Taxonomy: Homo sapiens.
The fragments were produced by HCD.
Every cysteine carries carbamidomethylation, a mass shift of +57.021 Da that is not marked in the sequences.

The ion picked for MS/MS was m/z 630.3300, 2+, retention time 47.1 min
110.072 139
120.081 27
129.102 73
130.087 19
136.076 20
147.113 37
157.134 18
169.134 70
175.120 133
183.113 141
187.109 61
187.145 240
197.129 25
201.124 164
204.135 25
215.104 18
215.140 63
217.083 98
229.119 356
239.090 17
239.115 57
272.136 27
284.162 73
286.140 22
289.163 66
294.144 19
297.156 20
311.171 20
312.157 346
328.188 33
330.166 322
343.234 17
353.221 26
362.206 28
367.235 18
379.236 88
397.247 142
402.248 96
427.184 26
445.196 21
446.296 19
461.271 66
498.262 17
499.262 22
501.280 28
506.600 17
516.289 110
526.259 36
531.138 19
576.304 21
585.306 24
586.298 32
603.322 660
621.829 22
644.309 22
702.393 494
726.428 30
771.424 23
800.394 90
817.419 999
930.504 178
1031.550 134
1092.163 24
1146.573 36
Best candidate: LDTIDVSNLNR - 90%
Modifications: none | Molecular formula: C52H90N16O20 | Calculated monoisotopic mass: 1258.6517 Da | Precursor error: -5.0 ppm | Source protein: SUMO-activating enzyme subunit 2 (UBA2, Q9UBT2) | Location: 49-59 | Species: Homo sapiens | Residues the ladder does not order: none
Ions assigned: 817.419 [y7], 603.322 [y5], 702.393 [y6], 229.119 [b2], 312.157 [b3-H2O], 330.166 [b3], 187.145 [internal TI-CO], 930.504 [y8], 201.124 [a2], 1031.550 [y9], 175.120 [y1], 516.289 [y4], 217.083 [internal DT], 402.248 [y3], 800.394 [y7-NH3], 289.163 [y2], 215.140 [internal TI], 187.109 [internal VS], 1146.573 [y10], 328.188 [internal IDV], 586.298 [y5-NH3], 272.136 [y2-NH3], 197.129 [internal TI-H2O], 585.306 [y5-H2O], 499.262 [y4-NH3], 445.196 [internal DTID], 215.104 [internal DV]